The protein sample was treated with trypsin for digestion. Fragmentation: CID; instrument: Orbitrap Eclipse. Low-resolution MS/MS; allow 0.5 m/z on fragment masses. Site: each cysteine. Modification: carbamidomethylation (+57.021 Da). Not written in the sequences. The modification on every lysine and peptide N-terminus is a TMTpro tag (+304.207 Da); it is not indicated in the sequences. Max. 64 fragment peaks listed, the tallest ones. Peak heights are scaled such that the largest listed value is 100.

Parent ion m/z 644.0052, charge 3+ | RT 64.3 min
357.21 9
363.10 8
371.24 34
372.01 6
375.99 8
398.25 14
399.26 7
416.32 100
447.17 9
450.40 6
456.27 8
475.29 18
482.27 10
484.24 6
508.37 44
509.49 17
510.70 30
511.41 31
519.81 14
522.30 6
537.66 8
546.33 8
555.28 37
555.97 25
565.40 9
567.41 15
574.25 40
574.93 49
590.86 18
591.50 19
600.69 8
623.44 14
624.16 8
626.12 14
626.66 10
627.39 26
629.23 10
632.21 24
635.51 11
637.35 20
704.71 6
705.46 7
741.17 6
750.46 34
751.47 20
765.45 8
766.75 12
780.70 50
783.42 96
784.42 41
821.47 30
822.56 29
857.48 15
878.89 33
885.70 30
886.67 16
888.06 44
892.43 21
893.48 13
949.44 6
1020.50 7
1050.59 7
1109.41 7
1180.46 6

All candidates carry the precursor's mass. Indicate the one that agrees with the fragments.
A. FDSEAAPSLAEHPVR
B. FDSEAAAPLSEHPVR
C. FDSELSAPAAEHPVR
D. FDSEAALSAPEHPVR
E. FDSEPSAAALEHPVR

The answer is E. Per candidate, the matched b and y ions number 10 for A, 9 for B, 8 for C, 10 for D and 17 for E.

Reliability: 99%
Fragment ions:
ion	m/z
y3	371.24
y4	508.37
y5	637.35
y6	750.46
y7	821.47
y8	892.43
y8++	447.17
y9++	482.27
y10	1050.59
y11++	574.25
b2	567.41
b4	783.42
b6++	484.24
b7++	519.81
b8	1109.41
b8++	555.28
b9	1180.46
b9++	590.86
b12++	780.70
b14++	878.89
y11-H2O++	565.40
b4-H2O	765.45
b6-H2O	949.44
b7-H2O	1020.50
b8-H2O++	546.33
y4 M+1	509.49
y6 M+1	751.47
b4 M+1	784.42
y8 M+1	893.48